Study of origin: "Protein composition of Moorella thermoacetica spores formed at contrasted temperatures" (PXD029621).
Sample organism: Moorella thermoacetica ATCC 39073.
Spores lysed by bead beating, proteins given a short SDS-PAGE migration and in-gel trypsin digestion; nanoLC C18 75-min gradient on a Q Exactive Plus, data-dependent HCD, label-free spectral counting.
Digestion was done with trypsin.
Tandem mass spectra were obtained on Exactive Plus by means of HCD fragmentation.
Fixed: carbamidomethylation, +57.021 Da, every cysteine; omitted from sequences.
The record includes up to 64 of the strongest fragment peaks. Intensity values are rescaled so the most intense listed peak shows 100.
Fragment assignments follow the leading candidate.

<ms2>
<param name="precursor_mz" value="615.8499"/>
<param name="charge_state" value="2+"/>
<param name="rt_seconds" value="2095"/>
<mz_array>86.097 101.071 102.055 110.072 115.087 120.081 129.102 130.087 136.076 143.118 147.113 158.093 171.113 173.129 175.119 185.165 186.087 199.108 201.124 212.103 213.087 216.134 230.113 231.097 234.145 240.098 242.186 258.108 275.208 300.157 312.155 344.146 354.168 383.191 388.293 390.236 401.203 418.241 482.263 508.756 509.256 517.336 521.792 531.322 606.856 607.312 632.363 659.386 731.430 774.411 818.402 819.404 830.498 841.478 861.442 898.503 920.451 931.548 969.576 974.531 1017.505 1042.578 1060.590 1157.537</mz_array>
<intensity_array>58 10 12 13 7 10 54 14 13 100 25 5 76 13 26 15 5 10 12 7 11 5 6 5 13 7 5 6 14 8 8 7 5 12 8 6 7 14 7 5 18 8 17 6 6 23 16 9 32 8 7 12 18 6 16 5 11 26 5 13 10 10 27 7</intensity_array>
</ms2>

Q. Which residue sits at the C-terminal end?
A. K = lysine.

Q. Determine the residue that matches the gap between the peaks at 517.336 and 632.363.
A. The peaks are 115.027 apart, matching aspartate (D) with residue mass 115.027.

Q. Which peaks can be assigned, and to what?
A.
imm L/I 86.097
imm E 102.055
y1-H2O+ 129.102
y1-NH3+ 130.087
a2+ 143.118
y1+ 147.113
b2+ 171.113
TV-CO internal 173.129
TV internal 201.124
ET-H2O internal 213.087
ET internal 231.097
IK internal 242.186
y2+ 275.208
b3+ 300.157
VDE internal 344.146
b4-H2O+ 383.191
y3+ 388.293
b4+ 401.203
b5-H2O+ 482.263
y4+ 517.336
y9-H2O++ 521.792
y5+ 632.363
y6+ 731.430
y7+ 830.498
y8+ 931.548
y9-H2O+ 1042.578
y9+ 1060.590

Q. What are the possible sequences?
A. AVETVVDEIKK
Reliability: 99%
Likely co-fragmented peptide: QELSDQIGSVR [z=2] - y1+ 175.119, b2+ 258.108, y4+ 418.241, y5+ 531.322, y6+ 659.386, y7+ 774.411, y8+ 861.442, y9+ 974.531